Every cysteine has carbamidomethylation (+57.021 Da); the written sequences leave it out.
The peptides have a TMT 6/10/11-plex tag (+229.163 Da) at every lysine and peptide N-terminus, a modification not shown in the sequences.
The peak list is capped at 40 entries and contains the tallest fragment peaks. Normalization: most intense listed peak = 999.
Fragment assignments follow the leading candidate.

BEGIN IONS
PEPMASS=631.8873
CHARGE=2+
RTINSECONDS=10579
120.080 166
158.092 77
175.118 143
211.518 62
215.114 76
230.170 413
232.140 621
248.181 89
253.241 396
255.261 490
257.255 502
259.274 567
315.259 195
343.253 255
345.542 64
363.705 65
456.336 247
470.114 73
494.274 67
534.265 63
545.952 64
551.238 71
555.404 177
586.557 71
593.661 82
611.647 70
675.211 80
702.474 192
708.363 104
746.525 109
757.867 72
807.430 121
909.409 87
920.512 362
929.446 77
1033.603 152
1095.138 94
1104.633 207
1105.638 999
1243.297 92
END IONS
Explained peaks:
m/z 175.118: y1
m/z 232.140: y2
m/z 708.363: y6
m/z 807.430: y7
m/z 920.512: y8
m/z 343.253: b1
m/z 456.336: b2
m/z 555.404: b3
m/z 702.474: b4
m/z 158.092: y1-17
m/z 215.114: y2-17
m/z 315.259: a1
m/z 120.080: Imm-F
m/z 230.170: tag ion
Proposed sequence: LIVFLTDGR (near certain)
Intensity explained: 40%
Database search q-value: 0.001
Stretches of unproven order: L5-D7

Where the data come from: The specimen is from Mytilus galloprovincialis. Recorded for this sample: run type: fraction series; material: gills; mixed conditions: control, solvent control (acetone) and TDCPP 10 µg/L at 7 and 28 days; extract: high pH reversed-phase peptide fraction; fraction: fraction 8. The protease used was trypsin. The spectra were recorded on LTQ Orbitrap Elite.